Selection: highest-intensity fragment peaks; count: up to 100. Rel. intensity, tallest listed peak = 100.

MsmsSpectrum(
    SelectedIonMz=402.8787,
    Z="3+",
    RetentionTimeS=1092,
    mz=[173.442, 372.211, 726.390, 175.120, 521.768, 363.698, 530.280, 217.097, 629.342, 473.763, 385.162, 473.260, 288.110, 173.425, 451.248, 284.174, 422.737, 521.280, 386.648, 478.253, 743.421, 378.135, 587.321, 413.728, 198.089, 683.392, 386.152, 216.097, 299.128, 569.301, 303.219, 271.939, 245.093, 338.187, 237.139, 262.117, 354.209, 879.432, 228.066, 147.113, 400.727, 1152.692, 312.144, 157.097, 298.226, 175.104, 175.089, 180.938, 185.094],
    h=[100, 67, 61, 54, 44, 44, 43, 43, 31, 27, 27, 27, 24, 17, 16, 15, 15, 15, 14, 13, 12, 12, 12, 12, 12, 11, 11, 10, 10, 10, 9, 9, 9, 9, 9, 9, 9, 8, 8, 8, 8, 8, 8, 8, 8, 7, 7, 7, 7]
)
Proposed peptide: FNTTPSRVER
Certainty: confident, 99%
Not ruled out: none found
Modified residues: none; Precursor error: -0.8 ppm; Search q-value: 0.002; Precursor neutral mass: 1205.614 Da
Fragment matches:
157.097	internal-PS-CO
175.120	y1
185.094	internal-PS
198.089	internal-NT-H2O
216.097	internal-NT
245.093	b2-NH3
262.117	b2
363.698	y6-NH3++
372.211	y6++
413.728	y7-H2O++
422.737	y7++
473.260	y8++
473.763	y8++ isotope
521.280	y9-H2O++
521.768	y9-NH3++
530.280	y9++
569.301	internal-PSRVE
629.342	y5-NH3
726.390	y6-NH3
743.421	y6

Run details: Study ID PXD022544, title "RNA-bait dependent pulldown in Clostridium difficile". Species: Clostridioides difficile 630. Sample conditions: strain: 630; material: cell lysate; extract: RNA-bait pull-down eluate (streptavidin beads). enzyme=trypsin. Acquisition details: instrument Orbitrap Fusion, fragmentation HCD.